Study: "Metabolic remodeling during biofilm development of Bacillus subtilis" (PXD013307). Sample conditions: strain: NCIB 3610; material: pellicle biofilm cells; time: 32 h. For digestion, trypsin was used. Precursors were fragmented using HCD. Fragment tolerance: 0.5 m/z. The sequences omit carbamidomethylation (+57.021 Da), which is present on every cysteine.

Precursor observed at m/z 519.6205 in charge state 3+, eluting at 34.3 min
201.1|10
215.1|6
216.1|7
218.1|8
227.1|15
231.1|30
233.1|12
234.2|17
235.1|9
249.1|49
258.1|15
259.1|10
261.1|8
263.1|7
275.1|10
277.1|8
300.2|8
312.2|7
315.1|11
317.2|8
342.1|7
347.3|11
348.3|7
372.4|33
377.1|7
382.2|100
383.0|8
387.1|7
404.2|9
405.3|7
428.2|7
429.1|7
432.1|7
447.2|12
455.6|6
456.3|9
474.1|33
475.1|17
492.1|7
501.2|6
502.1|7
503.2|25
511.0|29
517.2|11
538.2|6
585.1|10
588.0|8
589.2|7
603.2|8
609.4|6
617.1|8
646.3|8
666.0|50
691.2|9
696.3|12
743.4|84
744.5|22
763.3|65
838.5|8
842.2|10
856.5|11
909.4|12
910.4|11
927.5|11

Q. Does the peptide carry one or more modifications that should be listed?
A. The answer is no.

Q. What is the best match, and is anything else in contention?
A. ILCGGEALPETLKR
P(correct): 99%

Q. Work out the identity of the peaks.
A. y4 517.2; y5 646.3; y6 743.4; y7 856.5; y8 927.5; y12^2+ 666.0; b2 227.1; b3 387.1; b5 501.2; b9^2+ 456.3; y7-H2O 838.5; b7-H2O^2+ 342.1; b9-H2O^2+ 447.2; y6 iso1 744.5